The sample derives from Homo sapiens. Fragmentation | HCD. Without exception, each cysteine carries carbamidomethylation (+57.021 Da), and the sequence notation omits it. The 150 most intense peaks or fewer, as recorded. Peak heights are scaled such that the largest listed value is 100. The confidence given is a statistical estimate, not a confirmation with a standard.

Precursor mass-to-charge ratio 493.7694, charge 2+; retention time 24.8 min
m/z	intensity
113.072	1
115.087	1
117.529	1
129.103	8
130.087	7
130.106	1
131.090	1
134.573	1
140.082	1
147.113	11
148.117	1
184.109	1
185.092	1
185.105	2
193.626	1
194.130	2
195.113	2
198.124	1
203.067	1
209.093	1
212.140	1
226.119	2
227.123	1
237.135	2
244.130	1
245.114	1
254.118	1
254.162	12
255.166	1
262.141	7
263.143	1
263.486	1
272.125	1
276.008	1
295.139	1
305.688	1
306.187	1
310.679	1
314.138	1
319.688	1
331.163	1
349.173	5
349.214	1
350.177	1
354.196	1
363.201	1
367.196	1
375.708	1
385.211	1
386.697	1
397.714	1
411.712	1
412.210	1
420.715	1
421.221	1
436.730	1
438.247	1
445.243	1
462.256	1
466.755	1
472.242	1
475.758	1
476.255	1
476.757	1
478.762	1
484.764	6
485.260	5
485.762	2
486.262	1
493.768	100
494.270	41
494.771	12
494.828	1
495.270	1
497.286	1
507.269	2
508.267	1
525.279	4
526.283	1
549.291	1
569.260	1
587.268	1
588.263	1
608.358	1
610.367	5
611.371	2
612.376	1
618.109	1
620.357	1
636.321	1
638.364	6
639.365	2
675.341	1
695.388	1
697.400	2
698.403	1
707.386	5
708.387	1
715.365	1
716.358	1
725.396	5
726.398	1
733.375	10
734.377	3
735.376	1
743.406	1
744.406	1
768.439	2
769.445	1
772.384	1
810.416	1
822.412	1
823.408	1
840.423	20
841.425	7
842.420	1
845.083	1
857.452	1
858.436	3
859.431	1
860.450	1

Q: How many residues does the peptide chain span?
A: Residue count: 9.

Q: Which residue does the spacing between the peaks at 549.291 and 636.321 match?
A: Spacing 87.030 -> serine (S), residue mass 87.032.

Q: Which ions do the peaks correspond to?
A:
- 493.77: p(2+)
- 494.27: p(2+) iso1
- 840.42: b8
- 494.77: p(2+) iso2
- 254.16: b2
- 147.11: y1
- 733.38: y7
- 129.10: y1-18
- 130.09: y1-17
- 262.14: y2
- 841.43: b8 iso1
- 484.76: p-18(2+)
- 638.36: b6
- 707.39: b7-18
- 485.26: p-17(2+)
- 349.17: y3
- 610.37: a6
- 725.40: b7
- 525.28: b5
- 734.38: y7 iso1
- 237.14: b2-17
- 485.76: p-17(2+) iso1
- 639.37: b6 iso1
- 697.40: a7
- 507.27: b5-18
- 611.37: a6 iso1
- 708.39: b7-18 iso1
- 244.13: y2-18
- 420.72: b8(2+)
- 587.27: int PSSLSD
- 255.17: b2 iso1
- 526.28: b5 iso1
- 715.37: y7-18
- 822.41: b8-18
- 726.40: b7 iso1
- 411.71: b8-18(2+)
- 497.29: a5
- 350.18: y3 iso1
- 245.11: y2-17
- 445.24: y8(2+)
- 331.16: y3-18
- 438.25: b4
- 363.20: b7(2+)
- 636.32: y6
- 436.73: y8-17(2+)
- 354.20: b7-18(2+)
- 698.40: a7 iso1
- 263.14: y2 iso1
- 495.27: p(2+) iso3
- 148.12: y1 iso1
- 319.69: b6(2+)
- 620.36: b6-18
- 385.21: int PSSL
- 486.26: p-17(2+) iso2
- 612.38: a6 iso2
- 549.29: y5
- 310.68: b6-18(2+)
- 462.26: y4
- 472.24: int PSSLS
- 412.21: b8-18(2+) iso1
- 272.13: int PSS
- 735.38: y7 iso2
- 203.07: int SD
- 131.09: y1-17 iso1
- 130.11: y1-18 iso1
- 185.09: int PS

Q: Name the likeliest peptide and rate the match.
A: {"PRPSSLSDK": "near certain"}

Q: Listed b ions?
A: b2, b4, b5, b6, b7 and b8.

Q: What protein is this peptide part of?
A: Fermitin family homolog 3 (FERMT3, Q86UX7), residues 214 to 222.